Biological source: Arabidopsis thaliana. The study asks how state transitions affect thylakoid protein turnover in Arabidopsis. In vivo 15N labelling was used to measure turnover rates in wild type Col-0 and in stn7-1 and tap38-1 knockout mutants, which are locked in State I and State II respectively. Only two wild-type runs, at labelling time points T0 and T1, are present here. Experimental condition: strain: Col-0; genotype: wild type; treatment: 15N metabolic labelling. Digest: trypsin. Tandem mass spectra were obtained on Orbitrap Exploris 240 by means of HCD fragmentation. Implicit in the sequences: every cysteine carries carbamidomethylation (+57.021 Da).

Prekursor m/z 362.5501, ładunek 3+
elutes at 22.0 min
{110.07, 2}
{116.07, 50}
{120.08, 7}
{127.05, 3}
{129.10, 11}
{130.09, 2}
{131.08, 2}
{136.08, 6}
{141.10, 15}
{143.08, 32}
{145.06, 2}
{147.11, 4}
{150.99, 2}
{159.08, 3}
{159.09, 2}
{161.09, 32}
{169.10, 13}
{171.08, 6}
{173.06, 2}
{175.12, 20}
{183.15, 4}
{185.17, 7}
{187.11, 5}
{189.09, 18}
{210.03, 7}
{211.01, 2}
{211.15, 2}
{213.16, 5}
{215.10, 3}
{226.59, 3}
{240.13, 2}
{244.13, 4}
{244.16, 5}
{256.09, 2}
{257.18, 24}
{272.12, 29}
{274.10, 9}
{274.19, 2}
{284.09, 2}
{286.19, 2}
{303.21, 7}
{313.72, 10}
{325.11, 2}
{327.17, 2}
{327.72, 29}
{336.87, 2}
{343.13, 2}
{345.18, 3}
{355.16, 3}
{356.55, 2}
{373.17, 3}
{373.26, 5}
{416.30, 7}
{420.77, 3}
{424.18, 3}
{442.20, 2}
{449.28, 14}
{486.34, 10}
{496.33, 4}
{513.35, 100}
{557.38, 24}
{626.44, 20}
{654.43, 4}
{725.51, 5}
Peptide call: STGDVLPIKR, probability 0.99
Modifications: none; Elemental formula: C47H84N14O15; Theoretical neutral mass: 1084.6241 Da; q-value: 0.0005; Peptide ends: one end was not made by the enzyme
Fragment annotation: 131.08: internal TG-CO | 145.06: internal GD-CO | 159.08: internal TG | 161.09: a2+ | 171.08: b2-H2O+ | 173.06: internal GD | 175.12: y1+ | 183.15: internal LP-CO | 185.17: internal VL-CO | 187.11: internal DV-CO | 189.09: b2+ | 211.15: internal LP | 213.16: internal VL | 215.10: internal DV | 256.09: internal TGD-H2O | 257.18: y4++ | 272.12: internal GDV | 274.10: internal TGD | 286.19: y2-NH3+ | 303.21: y2+ | 313.72: y5++ | 343.13: b4-H2O+ | 356.55: prec-H2O+++ | 373.17: internal TGDV | 416.30: y3+ | 420.77: y7++ | 442.20: b5-H2O+ | 449.28: y8++ | 496.33: y4-NH3+ | 513.35: y4+ | 626.44: y5+ | 725.51: y6+